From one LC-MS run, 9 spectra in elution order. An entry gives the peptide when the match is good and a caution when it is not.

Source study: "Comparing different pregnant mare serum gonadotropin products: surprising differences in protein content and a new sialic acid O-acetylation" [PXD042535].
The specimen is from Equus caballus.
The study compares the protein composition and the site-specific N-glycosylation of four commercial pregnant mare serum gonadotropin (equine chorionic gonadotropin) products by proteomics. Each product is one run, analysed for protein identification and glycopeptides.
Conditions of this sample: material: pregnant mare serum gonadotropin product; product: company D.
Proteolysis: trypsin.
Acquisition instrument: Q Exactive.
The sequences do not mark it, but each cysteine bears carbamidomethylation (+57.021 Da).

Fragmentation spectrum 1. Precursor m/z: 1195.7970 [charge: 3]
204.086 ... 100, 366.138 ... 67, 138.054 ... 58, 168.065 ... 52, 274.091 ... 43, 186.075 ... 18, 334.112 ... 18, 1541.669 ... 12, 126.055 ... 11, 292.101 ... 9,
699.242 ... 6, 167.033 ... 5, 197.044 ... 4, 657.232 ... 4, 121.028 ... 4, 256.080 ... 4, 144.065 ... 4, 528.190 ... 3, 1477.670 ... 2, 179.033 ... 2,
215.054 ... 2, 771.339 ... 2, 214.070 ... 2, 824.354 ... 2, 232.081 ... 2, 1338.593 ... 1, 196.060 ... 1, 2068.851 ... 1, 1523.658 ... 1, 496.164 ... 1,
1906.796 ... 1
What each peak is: no ion series assigned
Possible peptides: no reliable match
Neutral mass: 3584.369 Da

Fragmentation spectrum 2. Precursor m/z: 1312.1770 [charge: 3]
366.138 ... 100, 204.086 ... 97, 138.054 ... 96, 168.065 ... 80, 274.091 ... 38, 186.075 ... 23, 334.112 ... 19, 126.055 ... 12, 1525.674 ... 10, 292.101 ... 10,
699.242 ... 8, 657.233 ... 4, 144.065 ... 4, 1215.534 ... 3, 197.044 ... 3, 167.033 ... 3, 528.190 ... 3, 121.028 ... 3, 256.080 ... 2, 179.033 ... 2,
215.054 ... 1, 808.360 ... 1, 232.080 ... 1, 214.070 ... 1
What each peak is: no ion series assigned
Possible peptides: unidentified
Neutral mass: 3933.509 Da

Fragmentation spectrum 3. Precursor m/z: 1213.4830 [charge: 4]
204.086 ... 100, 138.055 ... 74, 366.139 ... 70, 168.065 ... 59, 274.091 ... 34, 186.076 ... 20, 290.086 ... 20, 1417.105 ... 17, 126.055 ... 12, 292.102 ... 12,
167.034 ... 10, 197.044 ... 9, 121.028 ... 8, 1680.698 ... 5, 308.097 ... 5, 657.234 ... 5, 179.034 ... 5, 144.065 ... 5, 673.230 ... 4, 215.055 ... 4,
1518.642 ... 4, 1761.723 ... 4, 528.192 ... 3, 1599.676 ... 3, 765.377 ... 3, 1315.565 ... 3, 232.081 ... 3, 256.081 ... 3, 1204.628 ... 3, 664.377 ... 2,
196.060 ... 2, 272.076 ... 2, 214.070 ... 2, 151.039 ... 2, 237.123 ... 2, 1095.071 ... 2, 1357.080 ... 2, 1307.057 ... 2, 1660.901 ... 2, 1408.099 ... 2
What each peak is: no ion series assigned
Possible peptides: unknown
Neutral mass: 4849.903 Da

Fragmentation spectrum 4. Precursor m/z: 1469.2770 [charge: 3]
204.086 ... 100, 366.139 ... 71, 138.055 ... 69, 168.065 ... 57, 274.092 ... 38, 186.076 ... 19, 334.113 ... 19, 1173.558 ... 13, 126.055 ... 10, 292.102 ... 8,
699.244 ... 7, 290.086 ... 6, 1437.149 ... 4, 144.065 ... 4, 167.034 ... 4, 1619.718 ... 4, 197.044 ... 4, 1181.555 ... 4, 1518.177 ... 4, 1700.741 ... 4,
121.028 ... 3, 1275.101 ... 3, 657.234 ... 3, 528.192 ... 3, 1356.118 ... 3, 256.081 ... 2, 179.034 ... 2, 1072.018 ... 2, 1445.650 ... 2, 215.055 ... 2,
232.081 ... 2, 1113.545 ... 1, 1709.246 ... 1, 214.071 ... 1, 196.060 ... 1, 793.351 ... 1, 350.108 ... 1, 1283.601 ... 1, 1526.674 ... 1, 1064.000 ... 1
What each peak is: no ion series assigned
Possible peptides: unassigned
Neutral mass: 4404.809 Da

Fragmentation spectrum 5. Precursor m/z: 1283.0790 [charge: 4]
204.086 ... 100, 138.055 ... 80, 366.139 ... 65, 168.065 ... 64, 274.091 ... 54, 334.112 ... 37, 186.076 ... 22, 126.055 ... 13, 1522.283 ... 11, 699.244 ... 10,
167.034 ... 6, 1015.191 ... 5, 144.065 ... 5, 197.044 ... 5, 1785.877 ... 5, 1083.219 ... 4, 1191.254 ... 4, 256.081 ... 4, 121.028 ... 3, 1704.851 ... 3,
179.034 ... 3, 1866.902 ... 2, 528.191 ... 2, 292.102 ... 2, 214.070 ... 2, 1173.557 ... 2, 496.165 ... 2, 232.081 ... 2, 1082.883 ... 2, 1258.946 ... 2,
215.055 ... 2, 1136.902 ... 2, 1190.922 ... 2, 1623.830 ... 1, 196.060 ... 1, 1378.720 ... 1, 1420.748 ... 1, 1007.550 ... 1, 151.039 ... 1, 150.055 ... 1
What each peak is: no ion series assigned
Possible peptides: none found
Neutral mass: 5128.287 Da

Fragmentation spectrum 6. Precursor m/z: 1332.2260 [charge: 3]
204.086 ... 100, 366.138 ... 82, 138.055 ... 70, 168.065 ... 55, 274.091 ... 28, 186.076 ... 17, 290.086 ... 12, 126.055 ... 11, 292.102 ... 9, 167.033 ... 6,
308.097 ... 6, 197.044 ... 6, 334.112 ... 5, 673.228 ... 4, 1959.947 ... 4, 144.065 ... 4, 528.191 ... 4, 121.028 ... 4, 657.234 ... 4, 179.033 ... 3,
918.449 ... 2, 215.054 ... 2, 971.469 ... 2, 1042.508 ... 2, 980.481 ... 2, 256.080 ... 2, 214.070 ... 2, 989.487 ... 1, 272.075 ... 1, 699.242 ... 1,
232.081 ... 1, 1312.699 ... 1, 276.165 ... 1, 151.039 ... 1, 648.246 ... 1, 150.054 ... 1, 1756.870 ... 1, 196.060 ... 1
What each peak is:
  276.165 y2+
  648.246 b5+
  971.469 b8+
  1042.508 b9+
  138.055 HexNAc fragment oxonium
  144.065 HexNAc fragment oxonium
  168.065 HexNAc-2H2O oxonium
  186.076 HexNAc-H2O oxonium
  204.086 HexNAc oxonium
  274.091 NeuAc-H2O oxonium
  292.102 NeuAc oxonium
  366.138 HexHexNAc oxonium
  528.191 Hex2HexNAc oxonium
  657.234 HexHexNAcNeuAc oxonium
  980.481 Y1++
  1756.870 Y0+
  1959.947 Y1+
Possible peptides:
  VCLDCPLLAPLNDTR plus an N-glycan near 2238 Da; its composition is open (very likely, 90%)
Neutral mass: 3993.656 Da

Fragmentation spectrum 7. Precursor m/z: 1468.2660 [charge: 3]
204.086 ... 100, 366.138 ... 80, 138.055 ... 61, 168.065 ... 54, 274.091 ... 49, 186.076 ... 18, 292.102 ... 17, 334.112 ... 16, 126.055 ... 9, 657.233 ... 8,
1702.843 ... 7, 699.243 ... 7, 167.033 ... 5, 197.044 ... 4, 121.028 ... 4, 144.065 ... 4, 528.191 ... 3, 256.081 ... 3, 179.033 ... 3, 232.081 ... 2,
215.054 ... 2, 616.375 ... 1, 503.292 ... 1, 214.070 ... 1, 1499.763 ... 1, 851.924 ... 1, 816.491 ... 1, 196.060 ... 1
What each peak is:
  503.292 y4+
  616.375 y5+
  816.491 y7+
  138.055 HexNAc fragment oxonium
  144.065 HexNAc fragment oxonium
  168.065 HexNAc-2H2O oxonium
  186.076 HexNAc-H2O oxonium
  204.086 HexNAc oxonium
  274.091 NeuAc-H2O oxonium
  292.102 NeuAc oxonium
  366.138 HexHexNAc oxonium
  528.191 Hex2HexNAc oxonium
  657.233 HexHexNAcNeuAc oxonium
  851.924 Y1++
  1499.763 Y0+
  1702.843 Y1+
Possible peptides:
  CVYN[Glycan:HexNAc6Hex5NeuAc3]FSILTVQR picked at isotope +1 (very likely, 90%)
Formula: C178H285N27O98S | Theoretical neutral mass: 4400.7868 Da | Neutral mass: 4401.776 Da (M+1 peak)

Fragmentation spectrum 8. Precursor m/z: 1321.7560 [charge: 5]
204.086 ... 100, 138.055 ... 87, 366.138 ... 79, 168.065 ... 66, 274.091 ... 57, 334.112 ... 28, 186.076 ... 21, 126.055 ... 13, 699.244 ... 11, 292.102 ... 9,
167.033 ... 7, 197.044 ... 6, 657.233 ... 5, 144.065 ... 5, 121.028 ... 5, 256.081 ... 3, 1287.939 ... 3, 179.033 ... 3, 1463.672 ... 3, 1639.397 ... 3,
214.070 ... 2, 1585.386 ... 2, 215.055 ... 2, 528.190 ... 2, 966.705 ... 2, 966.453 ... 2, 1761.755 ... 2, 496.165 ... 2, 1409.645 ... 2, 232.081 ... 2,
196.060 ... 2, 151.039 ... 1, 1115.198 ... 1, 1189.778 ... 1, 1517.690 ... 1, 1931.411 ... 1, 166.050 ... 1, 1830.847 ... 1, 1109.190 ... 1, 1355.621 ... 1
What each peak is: no ion series assigned
Possible peptides: no reliable match
Neutral mass: 6603.744 Da

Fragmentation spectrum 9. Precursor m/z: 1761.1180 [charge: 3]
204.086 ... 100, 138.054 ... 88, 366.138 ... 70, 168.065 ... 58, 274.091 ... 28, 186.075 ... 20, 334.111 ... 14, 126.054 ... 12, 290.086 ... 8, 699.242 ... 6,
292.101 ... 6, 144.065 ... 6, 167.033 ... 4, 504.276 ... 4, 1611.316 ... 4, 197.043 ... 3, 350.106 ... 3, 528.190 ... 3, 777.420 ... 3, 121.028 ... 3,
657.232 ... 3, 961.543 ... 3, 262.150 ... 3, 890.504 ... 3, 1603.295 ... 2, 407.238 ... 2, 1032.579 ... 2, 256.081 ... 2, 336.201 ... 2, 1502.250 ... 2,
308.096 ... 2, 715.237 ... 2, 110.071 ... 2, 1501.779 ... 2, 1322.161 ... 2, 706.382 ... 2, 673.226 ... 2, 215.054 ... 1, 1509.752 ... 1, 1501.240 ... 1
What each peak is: no ion series assigned
Possible peptides: not identified
Neutral mass: 5280.332 Da